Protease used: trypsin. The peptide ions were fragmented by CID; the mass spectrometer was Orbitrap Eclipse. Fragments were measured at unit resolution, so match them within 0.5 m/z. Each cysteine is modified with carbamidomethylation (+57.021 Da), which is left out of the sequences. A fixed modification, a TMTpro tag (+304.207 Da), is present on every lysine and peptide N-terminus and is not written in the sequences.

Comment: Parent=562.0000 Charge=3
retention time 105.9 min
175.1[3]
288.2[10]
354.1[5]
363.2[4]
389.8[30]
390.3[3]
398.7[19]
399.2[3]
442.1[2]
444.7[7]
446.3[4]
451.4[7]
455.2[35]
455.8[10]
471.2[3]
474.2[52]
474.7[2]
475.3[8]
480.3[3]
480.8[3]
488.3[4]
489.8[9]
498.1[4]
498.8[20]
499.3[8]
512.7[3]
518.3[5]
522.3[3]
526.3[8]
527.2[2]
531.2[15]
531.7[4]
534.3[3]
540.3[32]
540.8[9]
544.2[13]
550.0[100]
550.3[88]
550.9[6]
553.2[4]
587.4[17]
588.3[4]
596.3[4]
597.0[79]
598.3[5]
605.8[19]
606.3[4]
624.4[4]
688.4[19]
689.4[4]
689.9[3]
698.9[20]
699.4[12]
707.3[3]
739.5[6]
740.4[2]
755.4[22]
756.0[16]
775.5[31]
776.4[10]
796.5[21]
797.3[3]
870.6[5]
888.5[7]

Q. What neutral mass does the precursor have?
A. The expression (m/z − 1.00728) × 3 evaluates to 1682.978 Da.

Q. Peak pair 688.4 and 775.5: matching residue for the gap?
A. Difference 87.1, in line with serine (S) (residue mass 87.0).

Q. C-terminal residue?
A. Arginine, written R.

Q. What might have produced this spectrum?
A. TAFTALSTLWLR, fairly confident, 90%

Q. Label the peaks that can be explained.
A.
597.0	b9-H2O²⁺
474.2	y3
455.2	b6²⁺
540.3	b8-H2O²⁺
775.5	y6
755.4	b11²⁺
796.5	b5
698.9	b10²⁺
498.8	b7²⁺
398.7	b5²⁺
605.8	b9²⁺
688.4	y5
587.4	y4
531.2	y9²⁺
288.2	y2
776.4	y6 13C
489.8	b7-H2O²⁺
444.7	y7²⁺
888.5	y7
870.6	y7-H2O
588.3	y4 13C
624.4	b3
689.4	y5 13C
797.3	b5 13C
175.1	y1
480.3	y8²⁺

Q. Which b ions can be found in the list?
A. b3, b5, b6, b7, b9, b10 and b11.

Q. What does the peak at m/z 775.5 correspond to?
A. Peak at m/z 775.5, assigned y6: the last 6 residues (STLWLR), charge 1+.

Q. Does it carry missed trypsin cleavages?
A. No missed sites.

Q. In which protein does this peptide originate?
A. Alpha-N-acetylglucosaminidase (KY5_2214, A0A291Q6K1), residues 593 to 604.